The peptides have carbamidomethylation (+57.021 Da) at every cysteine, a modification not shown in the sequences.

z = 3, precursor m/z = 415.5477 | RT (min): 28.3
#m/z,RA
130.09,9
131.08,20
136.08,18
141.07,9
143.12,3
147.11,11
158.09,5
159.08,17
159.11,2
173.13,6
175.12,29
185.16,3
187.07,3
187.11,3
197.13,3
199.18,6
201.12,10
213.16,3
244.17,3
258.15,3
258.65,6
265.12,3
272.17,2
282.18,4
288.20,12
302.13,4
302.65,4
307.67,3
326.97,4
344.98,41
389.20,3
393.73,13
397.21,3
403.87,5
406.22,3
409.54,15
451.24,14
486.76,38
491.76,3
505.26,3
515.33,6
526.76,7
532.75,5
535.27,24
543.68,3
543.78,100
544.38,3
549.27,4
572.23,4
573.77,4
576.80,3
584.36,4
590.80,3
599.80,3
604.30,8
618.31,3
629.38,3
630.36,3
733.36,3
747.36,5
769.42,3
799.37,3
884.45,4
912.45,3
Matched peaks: 131.08 [a2], 141.07 [b2-H2O], 158.09 [y1-NH3], 159.08 [b2], 175.12 [y1], 187.07 [int(AD)], 288.20 [y2], 393.73 [y6^2], 409.54 [p-H2O^3], 451.24 [y7^2], 486.76 [y8^2], 515.33 [y4], 526.76 [b10-H2O^2], 535.27 [y9-NH3^2], 543.78 [y9^2], 630.36 [y5], 769.42 [y6-NH3], 884.45 [y7-NH3]
Rank 1: GTNADRDNLIR
Estimated confidence: 0.99
Mods: none | Formula: C49H85N19O19 | Precursor mass error: -4.5 ppm | Share of listed intensity explained: 57% | Bonds covered: 8 of 10 | Neutral mass: 1243.621 Da

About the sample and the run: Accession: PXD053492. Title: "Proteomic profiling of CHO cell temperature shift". The material is from Cricetulus griseus. Sample conditions: strain: CHO-K1 (monoclonal antibody producing); material: cells; medium: SFM-II; treatment: temperature shift to 31 °C. Digestion enzyme: trypsin. MS2 spectra: HCD, acquired on Orbitrap Eclipse.